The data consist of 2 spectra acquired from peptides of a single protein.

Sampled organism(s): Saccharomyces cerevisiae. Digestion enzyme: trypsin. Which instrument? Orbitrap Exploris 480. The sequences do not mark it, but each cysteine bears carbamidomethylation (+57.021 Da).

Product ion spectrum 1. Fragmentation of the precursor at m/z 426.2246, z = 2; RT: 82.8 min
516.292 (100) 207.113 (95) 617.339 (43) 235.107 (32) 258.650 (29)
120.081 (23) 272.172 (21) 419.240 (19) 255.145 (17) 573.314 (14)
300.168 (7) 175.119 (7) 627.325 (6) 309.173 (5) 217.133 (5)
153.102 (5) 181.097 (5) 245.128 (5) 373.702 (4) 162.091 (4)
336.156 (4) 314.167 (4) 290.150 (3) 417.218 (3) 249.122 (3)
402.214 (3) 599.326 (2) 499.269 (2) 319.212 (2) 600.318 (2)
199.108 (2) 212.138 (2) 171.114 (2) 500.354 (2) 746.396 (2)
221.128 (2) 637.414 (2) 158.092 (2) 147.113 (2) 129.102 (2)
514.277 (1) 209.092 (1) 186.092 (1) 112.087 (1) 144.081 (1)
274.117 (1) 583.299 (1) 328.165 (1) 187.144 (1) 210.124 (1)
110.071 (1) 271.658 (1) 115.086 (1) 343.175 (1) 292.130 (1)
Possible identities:
* SFTPFPR (confident)
Peak annotations:
y1: 175.119
y2: 272.172
y3: 419.240
y4: 516.292
y4²⁺: 258.650
y5: 617.339
y5²⁺: 309.173
b2: 235.107
b3: 336.156
y1-NH3: 158.092
y2-NH3: 255.145
y3-NH3: 402.214
y4-NH3: 499.269
y5-H2O: 599.326
y5-NH3: 600.318
y5-H2O²⁺: 300.168
y6-H2O: 746.396
y6-H2O²⁺: 373.702
a2: 207.113
precursor-H2O²⁺: 417.218
internal-TP-CO: 171.114
internal-TP-H2O: 181.097
internal-TP: 199.108
internal-PF-CO: 217.133
internal-FT-CO: 221.128
internal-PF: 245.128
internal-FT: 249.122
immonium R-NH3: 112.087
immonium F: 120.081

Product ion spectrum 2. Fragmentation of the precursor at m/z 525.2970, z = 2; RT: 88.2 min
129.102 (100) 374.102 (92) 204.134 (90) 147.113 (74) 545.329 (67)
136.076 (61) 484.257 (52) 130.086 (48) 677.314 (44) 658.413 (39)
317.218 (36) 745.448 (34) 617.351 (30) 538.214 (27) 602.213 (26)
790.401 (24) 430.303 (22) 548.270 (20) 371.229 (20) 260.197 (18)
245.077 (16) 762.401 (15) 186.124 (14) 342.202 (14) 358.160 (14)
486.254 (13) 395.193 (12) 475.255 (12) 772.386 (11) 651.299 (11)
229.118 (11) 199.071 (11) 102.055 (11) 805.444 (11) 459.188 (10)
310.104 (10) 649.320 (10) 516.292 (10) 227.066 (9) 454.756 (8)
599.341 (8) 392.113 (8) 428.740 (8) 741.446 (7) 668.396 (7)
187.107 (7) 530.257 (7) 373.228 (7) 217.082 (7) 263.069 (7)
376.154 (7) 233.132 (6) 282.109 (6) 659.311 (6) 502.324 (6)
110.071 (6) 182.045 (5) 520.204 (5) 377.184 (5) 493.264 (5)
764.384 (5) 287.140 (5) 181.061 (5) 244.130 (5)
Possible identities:
* (fo)-LYKDEIIK (probable)
Peak annotations:
y1: 147.113
y2: 260.197
y4: 502.324
y5: 617.351
y6: 745.448
y6²⁺: 373.228
y7²⁺: 454.756
b4: 548.270
b5: 677.314
b6: 790.401
y1-H2O: 129.102
y1-NH3: 130.086
y5-H2O: 599.341
b2-H2O: 287.140
b4-H2O: 530.257
b5-H2O: 659.311
b6-H2O: 772.386
a5: 649.320
a6: 762.401
precursor-H2O²⁺: 516.292
internal-DEI: 358.160
internal-KDEI: 486.254
immonium E: 102.055
immonium Y: 136.076

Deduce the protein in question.
Dihydrolipoyllysine-residue succinyltransferase component of 2-oxoglutarate dehydrogenase complex, mitochondrial (KGD2, P19262).

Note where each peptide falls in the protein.
SFTPFPR (227-233), LYKDEIIK (278-285).

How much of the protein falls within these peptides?
That is 15 of 463 residues, so 3%.